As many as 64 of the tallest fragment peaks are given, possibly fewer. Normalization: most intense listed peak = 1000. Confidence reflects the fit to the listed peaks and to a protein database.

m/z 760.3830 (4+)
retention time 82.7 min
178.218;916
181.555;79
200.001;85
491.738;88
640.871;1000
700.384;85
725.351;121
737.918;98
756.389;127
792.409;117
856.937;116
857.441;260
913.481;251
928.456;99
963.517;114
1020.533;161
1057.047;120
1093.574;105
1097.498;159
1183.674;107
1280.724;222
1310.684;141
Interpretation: QDKEGALGEADVIEC[+57.0215]LSLEK[+114.0429]LVNEHK
Estimated confidence: 0.50
Lower-ranked matches: QDKEGALGEADVIEC[+57.0215]LSLEKLVNEHK[+114.0429] - 0.10
Precursor neutral mass: 3037.503 Da
Fragment assignments for the first candidate:
1310.684: y10
792.409: y12^2
856.937: y13^2
913.481: y14^2
1020.533: y16^2
1093.574: y8-NH3
725.351: b7-NH3

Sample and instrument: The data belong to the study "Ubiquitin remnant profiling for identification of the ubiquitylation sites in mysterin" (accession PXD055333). Sample origin: Homo sapiens. Sample details: strain: HEK293T; material: cells; genotype: mysterin ATPase mutant (K2426A/K2775A) overexpression; extract: K-ε-GG ubiquitin remnant peptide enrichment. Peptides were produced with trypsin as the protease. How were the spectra acquired? On Orbitrap Fusion Lumos, using HCD.